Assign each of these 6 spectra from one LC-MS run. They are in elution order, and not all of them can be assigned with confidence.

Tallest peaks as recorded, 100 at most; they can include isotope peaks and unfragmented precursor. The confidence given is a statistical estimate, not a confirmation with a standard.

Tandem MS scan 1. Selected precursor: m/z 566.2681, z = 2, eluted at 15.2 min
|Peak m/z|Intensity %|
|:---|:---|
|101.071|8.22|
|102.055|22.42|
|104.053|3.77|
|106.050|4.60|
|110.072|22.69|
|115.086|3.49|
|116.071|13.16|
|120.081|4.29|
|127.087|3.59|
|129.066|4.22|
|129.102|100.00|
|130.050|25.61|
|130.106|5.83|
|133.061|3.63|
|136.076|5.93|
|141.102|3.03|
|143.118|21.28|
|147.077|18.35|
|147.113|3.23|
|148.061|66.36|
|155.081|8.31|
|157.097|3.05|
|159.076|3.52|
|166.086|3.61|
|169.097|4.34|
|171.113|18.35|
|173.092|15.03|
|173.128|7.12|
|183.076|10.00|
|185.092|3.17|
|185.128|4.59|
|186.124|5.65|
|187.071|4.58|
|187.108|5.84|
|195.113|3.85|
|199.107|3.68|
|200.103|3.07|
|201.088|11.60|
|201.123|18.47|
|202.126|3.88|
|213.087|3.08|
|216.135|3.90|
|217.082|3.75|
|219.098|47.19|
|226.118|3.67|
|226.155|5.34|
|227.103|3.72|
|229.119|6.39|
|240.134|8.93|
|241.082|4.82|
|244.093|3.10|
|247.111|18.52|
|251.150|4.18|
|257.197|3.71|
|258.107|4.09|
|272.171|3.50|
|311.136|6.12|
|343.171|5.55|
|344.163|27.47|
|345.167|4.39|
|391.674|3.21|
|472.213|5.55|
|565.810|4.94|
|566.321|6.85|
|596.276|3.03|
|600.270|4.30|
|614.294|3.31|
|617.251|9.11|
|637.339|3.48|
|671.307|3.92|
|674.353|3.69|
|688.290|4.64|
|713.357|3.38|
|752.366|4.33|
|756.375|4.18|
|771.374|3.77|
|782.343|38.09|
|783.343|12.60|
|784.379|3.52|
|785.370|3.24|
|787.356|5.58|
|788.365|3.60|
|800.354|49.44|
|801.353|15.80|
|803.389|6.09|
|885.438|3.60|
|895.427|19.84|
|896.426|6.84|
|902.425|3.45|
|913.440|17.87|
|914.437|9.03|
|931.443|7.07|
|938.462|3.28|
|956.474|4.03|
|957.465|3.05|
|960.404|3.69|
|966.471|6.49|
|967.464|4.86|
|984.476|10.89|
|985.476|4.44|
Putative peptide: EAQERADIAE (prob. 99%)
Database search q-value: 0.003
Measured neutral mass: 1130.522 Da
Peak assignments:
| m/z | ion |
|---|---|
| 148.06 | y1 |
| 800.35 | b7 |
| 219.10 | y2 |
| 782.34 | b7-H2O |
| 130.05 | y1-H2O |
| 102.06 | a1 |
| 895.43 | b8-H2O |
| 201.12 | int(DI-CO) |
| 913.44 | b8 |
| 801.35 | b7 iso1 |
| 173.09 | a2 |
| 783.34 | b7-H2O iso1 |
| 201.09 | b2 |
| 984.48 | b9 |
| 183.08 | b2-H2O |
| 914.44 | b8 iso1 |
| 101.07 | imm(Q) |
| 931.44 | y8 |
| 896.43 | b8-H2O iso1 |
| 966.47 | b9-H2O |
| 229.12 | int(DI) |
| 311.14 | b3-H2O |
| 803.39 | y7 |
| 343.17 | b6^2 |
| 472.21 | int(ERAD) |
| 185.13 | int(IA) |
| 187.07 | int(AD) |
| 985.48 | b9 iso1 |
| 258.11 | int(QE) |
| 956.47 | a9 |
| 202.13 | int(DI-CO) iso1 |
| 674.35 | y6 |
| 885.44 | a8 |
| 159.08 | int(AD-CO) |
| 614.29 | b5 |
| 785.37 | y7-H2O |
| 391.67 | b7-H2O^2 |
| 200.10 | int(AQ) |
| 596.28 | b5-H2O |

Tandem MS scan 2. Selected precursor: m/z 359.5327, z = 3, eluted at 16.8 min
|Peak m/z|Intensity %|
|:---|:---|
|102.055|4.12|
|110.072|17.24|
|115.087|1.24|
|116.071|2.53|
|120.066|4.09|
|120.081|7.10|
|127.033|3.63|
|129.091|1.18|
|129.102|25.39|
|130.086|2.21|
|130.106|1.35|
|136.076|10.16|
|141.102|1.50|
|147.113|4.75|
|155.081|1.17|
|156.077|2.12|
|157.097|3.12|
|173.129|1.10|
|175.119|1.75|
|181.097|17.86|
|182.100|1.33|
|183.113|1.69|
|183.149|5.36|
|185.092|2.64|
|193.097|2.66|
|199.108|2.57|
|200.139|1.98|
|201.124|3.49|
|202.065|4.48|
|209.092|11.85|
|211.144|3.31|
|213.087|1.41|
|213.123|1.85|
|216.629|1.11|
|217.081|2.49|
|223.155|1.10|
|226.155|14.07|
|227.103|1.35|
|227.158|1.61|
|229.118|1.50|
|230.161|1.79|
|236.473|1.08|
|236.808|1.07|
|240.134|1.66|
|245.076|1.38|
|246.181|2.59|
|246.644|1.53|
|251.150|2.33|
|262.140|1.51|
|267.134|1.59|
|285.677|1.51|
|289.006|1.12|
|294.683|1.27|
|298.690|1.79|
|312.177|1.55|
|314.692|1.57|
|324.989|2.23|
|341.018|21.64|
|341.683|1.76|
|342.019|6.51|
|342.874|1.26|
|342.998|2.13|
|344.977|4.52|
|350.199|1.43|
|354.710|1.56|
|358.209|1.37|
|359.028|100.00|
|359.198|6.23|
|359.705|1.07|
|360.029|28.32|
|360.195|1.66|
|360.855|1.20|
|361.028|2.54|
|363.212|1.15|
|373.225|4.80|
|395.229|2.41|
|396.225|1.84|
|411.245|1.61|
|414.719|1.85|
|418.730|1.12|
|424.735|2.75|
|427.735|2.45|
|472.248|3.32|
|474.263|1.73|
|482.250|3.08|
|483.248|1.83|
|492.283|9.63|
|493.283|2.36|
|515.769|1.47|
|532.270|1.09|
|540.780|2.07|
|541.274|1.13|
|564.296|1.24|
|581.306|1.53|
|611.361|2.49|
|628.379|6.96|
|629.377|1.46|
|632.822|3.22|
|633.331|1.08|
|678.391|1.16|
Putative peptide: unidentified
Measured neutral mass: 1075.576 Da

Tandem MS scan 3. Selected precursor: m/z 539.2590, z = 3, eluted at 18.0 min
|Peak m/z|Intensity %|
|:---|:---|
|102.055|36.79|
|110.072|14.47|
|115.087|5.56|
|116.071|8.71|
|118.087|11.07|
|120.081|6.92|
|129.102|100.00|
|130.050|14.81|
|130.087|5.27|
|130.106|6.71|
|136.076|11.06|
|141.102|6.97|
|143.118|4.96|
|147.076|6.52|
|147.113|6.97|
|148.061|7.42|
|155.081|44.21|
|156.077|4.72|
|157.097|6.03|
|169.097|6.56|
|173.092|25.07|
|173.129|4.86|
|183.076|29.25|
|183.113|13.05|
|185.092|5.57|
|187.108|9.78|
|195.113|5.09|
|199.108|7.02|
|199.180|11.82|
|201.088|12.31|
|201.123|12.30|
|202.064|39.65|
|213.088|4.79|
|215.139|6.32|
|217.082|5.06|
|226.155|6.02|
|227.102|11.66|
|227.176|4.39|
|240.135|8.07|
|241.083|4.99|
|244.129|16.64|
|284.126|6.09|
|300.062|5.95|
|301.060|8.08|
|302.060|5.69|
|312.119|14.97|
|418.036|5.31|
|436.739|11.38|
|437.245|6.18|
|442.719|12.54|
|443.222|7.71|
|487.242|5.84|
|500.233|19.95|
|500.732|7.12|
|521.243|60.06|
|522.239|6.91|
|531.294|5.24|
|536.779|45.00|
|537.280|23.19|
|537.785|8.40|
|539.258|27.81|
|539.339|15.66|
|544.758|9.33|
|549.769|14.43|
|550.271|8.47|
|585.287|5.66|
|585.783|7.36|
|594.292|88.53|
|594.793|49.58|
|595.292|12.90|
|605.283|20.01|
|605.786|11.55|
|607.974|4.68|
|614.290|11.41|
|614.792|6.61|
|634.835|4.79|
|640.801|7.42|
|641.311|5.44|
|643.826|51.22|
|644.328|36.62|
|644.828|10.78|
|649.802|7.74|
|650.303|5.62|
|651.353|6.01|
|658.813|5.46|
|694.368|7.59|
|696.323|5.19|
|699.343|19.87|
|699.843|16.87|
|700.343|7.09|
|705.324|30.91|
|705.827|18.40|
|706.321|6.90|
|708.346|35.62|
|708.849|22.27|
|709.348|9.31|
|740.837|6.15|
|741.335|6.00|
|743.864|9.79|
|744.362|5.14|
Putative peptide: EAEVDAEQRRGADAV (prob. 90%)
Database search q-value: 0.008
Measured neutral mass: 1614.755 Da
Peak assignments:
| m/z | ion |
|---|---|
| 594.29 | y11^2 |
| 643.83 | y12^2 |
| 594.79 | y11^2 iso1 |
| 536.78 | y10^2 |
| 102.06 | a1 |
| 644.33 | y12^2 iso1 |
| 708.35 | y13^2 |
| 705.32 | b13-H2O^2 |
| 183.08 | b2-H2O |
| 539.26 | parent^3 |
| 173.09 | a2 |
| 537.28 | y10^2 iso1 |
| 708.85 | y13^2 iso1 |
| 699.34 | y13-H2O^2 |
| 705.83 | b13-H2O^2 iso1 |
| 699.84 | y13-H2O^2 iso1 |
| 312.12 | b3-H2O |
| 595.29 | y11^2 iso2 |
| 201.09 | b2 |
| 436.74 | y8^2 |
| 118.09 | y1 |
| 644.83 | y12^2 iso2 |
| 743.86 | y14^2 |
| 709.35 | y13^2 iso2 |
| 537.79 | y10^2 iso2 |
| 585.78 | y11-NH3^2 |
| 700.34 | y13-H2O^2 iso2 |
| 740.84 | b14-H2O^2 |
| 741.34 | b14-H2O^2 iso1 |
| 585.29 | y11-H2O^2 |
| 744.36 | y14^2 iso1 |

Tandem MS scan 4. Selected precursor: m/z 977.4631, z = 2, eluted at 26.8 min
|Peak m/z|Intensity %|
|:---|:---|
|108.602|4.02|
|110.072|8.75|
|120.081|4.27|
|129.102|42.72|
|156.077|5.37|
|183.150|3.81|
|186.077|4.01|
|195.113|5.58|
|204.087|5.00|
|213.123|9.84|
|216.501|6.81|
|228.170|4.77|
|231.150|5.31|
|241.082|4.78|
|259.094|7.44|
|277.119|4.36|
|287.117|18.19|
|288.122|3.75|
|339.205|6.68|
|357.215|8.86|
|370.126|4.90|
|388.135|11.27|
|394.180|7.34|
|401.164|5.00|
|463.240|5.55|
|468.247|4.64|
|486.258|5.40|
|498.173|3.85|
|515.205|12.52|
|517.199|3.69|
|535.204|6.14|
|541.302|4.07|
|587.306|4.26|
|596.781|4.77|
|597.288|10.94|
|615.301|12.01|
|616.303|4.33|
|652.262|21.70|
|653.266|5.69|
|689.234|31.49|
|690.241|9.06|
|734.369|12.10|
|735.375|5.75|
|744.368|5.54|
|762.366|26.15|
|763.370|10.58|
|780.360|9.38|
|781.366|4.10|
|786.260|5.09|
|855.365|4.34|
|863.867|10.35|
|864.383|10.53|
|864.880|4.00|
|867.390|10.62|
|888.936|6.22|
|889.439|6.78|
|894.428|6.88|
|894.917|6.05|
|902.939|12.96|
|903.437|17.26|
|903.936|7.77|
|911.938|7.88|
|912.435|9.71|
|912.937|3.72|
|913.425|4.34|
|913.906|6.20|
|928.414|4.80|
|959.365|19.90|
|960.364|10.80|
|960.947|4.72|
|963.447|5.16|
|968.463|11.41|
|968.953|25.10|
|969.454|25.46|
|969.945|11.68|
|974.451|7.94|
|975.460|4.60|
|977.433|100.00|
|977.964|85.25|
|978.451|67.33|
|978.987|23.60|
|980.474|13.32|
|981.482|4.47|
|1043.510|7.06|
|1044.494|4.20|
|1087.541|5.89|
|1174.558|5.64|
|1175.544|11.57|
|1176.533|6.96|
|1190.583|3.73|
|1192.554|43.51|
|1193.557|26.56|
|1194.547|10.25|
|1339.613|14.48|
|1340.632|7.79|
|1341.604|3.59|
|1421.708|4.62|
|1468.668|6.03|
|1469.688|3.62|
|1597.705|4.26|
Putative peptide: KVEEEFPDLSKHNNHM (prob. 99%)
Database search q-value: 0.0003
Measured neutral mass: 1952.912 Da
Peak assignments:
| m/z | ion |
|---|---|
| 1192.55 | y10 |
| 1193.56 | y10 iso1 |
| 762.37 | b6 |
| 969.45 | parent-NH3^2 iso1 |
| 968.95 | parent-NH3^2 |
| 652.26 | y5 |
| 287.12 | y2 |
| 903.44 | b15^2 iso1 |
| 1339.61 | y11 |
| 980.47 | y8 |
| 902.94 | b15^2 |
| 515.21 | y4 |
| 734.37 | a6 |
| 615.30 | b5 |
| 1175.54 | y10-NH3 |
| 968.46 | parent-H2O^2 |
| 388.14 | int(EEE) |
| 597.29 | b5-H2O |
| 867.39 | y7 |
| 763.37 | b6 iso1 |
| 863.87 | y14^2 |
| 780.36 | y6 |
| 357.22 | b3 |
| 110.07 | imm(H) |
| 974.45 | b8 |
| 903.94 | b15^2 iso2 |
| 259.09 | int(EE) |
| 894.43 | b15-NH3^2 |
| 339.21 | b3-H2O |
| 535.20 | int(EEEF) |
| 1468.67 | y12 |
| 1087.54 | b9 |
| 735.38 | a6 iso1 |
| 653.27 | y5 iso1 |
| 1174.56 | b10 |
| 744.37 | b6-H2O |
| 486.26 | b4 |
| 963.45 | y8-NH3 |
| 401.16 | y3 |
| 370.13 | int(EEE-H2O) |
| 241.08 | int(EE-H2O) |
| 228.17 | b2 |
| 596.78 | y10^2 |
| 468.25 | b4-H2O |
| 1421.71 | b12-H2O |
| 975.46 | b8 iso1 |
| 981.48 | y8 iso1 |
| 277.12 | int(EF) |
| 855.37 | y14-NH3^2 |
| 913.43 | y15^2 |
| 616.30 | b5 iso1 |
| 120.08 | imm(F) |
| 587.31 | a5 |
| 1597.71 | y13 |
| 781.37 | y6 iso1 |
| 541.30 | int(PDLSK) |
| 498.17 | y4-NH3 |
| 288.12 | y2 iso1 |

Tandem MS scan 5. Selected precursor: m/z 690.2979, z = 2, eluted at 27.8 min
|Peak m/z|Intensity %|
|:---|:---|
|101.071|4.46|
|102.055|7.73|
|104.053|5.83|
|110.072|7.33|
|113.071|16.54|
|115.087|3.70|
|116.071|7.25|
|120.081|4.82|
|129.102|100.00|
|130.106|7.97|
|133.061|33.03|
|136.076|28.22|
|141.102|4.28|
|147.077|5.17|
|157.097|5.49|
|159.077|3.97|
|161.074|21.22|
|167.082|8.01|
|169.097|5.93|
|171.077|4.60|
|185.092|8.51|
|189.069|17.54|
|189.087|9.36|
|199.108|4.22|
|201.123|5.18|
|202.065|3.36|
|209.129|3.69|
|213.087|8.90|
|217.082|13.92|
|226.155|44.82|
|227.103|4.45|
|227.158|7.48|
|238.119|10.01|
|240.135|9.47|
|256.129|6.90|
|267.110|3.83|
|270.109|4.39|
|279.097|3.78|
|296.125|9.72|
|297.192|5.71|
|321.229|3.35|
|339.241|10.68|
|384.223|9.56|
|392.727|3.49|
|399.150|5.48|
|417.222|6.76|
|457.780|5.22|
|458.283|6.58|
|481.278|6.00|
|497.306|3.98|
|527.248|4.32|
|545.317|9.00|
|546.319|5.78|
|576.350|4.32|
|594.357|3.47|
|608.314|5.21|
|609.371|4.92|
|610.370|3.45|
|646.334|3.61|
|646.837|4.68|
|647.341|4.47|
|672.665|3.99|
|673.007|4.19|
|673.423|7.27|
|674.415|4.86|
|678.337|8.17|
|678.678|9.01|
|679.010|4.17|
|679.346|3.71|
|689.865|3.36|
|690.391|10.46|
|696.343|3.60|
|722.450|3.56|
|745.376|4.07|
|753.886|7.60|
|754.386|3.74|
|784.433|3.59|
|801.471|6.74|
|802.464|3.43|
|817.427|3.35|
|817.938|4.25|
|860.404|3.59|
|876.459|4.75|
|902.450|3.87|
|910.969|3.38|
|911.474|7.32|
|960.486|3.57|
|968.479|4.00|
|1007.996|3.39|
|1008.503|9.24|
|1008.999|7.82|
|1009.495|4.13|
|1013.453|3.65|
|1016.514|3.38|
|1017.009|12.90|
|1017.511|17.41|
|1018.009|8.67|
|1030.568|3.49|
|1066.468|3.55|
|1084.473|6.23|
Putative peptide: GMESAGIHETAYN (prob. 25%)
Measured neutral mass: 1378.581 Da
Peak assignments:
| m/z | ion |
|---|---|
| 133.06 | y1 |
| 136.08 | imm(Y) |
| 161.07 | a2 |
| 189.07 | b2 |
| 296.13 | y2 |
| 102.06 | imm(E) |
| 110.07 | imm(H) |
| 1084.47 | b11 |
| 104.05 | imm(M) |
| 279.10 | y2-NH3 |
| 1066.47 | b11-H2O |

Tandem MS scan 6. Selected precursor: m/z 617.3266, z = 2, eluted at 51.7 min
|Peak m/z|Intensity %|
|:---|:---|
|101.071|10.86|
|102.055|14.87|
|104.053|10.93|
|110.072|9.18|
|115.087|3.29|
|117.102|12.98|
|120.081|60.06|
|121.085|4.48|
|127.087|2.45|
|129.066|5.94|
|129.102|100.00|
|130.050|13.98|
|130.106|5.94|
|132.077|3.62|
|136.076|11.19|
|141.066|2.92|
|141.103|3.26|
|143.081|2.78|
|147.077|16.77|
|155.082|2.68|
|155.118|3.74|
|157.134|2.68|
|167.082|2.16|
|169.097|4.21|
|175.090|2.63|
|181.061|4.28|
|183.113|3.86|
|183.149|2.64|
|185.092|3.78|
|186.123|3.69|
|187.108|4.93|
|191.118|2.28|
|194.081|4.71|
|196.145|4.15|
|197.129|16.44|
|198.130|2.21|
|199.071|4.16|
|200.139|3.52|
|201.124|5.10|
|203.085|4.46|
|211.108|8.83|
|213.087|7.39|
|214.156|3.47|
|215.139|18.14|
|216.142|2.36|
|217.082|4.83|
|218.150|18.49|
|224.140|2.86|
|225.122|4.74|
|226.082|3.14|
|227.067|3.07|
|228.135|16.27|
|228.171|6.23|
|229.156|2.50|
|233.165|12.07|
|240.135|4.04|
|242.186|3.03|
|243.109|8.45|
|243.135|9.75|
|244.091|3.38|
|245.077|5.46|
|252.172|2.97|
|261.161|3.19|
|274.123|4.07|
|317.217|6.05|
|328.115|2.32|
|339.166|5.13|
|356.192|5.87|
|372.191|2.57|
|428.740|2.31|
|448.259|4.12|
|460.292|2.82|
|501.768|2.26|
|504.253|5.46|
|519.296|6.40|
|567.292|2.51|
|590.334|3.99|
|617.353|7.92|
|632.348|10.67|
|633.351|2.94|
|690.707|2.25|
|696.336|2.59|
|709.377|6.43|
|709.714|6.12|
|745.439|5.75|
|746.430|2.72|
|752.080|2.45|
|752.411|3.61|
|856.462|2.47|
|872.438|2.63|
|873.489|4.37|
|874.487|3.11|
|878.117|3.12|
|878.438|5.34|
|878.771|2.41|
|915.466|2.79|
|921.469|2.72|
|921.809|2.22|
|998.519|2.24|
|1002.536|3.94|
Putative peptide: no reliable match
Measured neutral mass: 1232.639 Da

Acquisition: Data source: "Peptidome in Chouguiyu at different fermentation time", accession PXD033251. Biological source: Siniperca chuatsi. The study profiles the peptidome of Chouguiyu, a traditional fermented mandarin fish, after 0, 4 and 8 days of fermentation, with three samples per time point. It aims to identify ACE inhibitory peptides, their precursor proteins, and the microbes whose proteases may form them. Fish homogenised in 0.01 M HCl, ethanol precipitation of protein, desalting, lyophilisation, Oasis HLB and MCX cleanup; Easy-nLC 1200 C18 90 min gradient, Q Exactive HF-X positive mode, m/z 350-1500, data-dependent top-20 MS/MS. Recorded for this sample: material: fermented fish (Chouguiyu); treatment: spontaneous fermentation; time: 8 days fermentation; extract: peptide extract (0.01 M HCl, ethanol deproteinised). No protease digestion was performed before the peptides were measured. Peptides were fragmented with HCD.